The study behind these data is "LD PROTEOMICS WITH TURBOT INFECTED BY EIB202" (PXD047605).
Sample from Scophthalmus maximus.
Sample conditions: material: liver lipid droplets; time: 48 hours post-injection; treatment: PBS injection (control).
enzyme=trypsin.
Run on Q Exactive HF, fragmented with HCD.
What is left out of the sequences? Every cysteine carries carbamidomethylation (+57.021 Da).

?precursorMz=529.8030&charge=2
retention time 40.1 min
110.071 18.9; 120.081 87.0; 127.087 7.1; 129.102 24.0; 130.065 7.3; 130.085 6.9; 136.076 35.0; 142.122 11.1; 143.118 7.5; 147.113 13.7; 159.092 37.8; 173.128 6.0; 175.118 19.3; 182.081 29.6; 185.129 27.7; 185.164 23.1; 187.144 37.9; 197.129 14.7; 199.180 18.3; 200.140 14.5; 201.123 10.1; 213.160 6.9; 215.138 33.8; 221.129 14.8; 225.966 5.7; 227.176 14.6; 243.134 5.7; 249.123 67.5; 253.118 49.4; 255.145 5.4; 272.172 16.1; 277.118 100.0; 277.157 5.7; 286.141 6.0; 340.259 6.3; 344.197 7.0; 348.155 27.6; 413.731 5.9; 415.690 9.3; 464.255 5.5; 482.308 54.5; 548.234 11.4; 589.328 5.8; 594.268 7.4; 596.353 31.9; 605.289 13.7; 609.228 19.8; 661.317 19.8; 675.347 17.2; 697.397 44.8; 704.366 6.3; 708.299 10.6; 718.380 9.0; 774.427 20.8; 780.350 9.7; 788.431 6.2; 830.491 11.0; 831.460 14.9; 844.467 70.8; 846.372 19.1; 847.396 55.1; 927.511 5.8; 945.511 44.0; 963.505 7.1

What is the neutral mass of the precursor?
Evaluating 2 × (m/z − 1.00728) gives 1057.591 Da.

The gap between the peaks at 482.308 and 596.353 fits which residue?
Measured gap 114.045 versus residue mass 114.043: a match to asparagine (N).

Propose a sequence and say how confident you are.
{"ITFTNPLPR": 0.99}

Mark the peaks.
| m/z | ion |
|---|---|
| 120.081 | imm(F) |
| 175.118 | y1 |
| 187.144 | a2 |
| 197.129 | b2-H2O |
| 215.138 | b2 |
| 255.145 | y2-NH3 |
| 272.172 | y2 |
| 344.197 | b3-H2O |
| 413.731 | y7-H2O++ |
| 464.255 | y8-H2O++ |
| 482.308 | y4 |
| 596.353 | y5 |
| 697.397 | y6 |
| 844.467 | y7 |
| 927.511 | y8-H2O |
| 945.511 | y8 |